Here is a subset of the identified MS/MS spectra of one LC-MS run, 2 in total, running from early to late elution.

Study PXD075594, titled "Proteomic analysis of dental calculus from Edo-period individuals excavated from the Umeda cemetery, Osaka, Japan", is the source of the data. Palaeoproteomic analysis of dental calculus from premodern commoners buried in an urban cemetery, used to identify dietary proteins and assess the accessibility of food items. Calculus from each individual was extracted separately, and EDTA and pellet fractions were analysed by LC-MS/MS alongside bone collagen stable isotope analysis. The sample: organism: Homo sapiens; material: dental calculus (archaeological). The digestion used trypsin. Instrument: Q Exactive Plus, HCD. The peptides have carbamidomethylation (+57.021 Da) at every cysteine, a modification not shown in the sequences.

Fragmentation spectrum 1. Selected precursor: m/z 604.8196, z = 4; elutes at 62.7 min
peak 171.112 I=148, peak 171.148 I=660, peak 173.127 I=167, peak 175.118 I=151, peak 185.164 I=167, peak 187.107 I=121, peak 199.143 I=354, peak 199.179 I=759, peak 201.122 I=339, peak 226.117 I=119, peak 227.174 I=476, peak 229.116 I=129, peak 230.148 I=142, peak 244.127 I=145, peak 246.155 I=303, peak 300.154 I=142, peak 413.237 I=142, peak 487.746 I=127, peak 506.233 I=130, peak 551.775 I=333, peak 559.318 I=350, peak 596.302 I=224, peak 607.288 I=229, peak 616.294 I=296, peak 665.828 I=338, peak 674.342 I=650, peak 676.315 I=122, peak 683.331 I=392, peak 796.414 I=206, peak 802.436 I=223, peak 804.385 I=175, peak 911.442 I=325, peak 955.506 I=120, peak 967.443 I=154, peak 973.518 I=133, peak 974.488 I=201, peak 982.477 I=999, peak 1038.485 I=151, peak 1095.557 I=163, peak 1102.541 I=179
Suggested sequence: VVVTKDETTIVEGAGDKDAIEAR, 0.95
Calculated mass: 2415.2493 Da
Backbone bonds with an ion: 11 of 22
Measured neutral mass: 2415.249 Da
Annotation:
mz,ion
171.15,a2
173.13,int VT-CO
175.12,y1
199.14,b2
201.12,int VT
229.12,int VE
230.15,int TK
244.13,int KD
246.16,y2
300.15,int DAI
487.75,y9(2+)
551.78,y11(2+)
559.32,y5
607.29,y12-H2O(2+)
616.29,y12(2+)
665.83,y13(2+)
674.34,y6
802.44,y7
955.51,b9-H2O
973.52,b9
974.49,y9
1102.54,y11

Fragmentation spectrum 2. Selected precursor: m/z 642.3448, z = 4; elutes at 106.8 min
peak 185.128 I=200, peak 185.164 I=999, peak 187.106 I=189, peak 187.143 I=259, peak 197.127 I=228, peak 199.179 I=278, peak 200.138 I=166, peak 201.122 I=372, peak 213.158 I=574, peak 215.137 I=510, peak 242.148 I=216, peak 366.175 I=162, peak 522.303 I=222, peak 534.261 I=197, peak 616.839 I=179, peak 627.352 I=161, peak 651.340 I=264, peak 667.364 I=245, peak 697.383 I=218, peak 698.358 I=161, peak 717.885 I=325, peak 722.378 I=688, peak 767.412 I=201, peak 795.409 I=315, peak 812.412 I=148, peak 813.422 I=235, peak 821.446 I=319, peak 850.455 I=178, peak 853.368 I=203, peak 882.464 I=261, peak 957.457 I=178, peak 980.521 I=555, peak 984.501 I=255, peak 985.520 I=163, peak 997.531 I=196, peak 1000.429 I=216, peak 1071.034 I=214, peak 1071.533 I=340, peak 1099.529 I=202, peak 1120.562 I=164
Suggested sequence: LQVEHPVTEVTTGLDLVREQFR, 0.90
Calculated mass: 2565.3551 Da
Backbone bonds with an ion: 7 of 21
Measured neutral mass: 2565.350 Da
Annotation:
mz,ion
242.15,b2
616.84,y10(2+)
667.36,y11(2+)
717.89,y12(2+)
767.41,y13(2+)
882.46,y15(2+)
980.52,y17(2+)
985.52,b18-H2O(2+)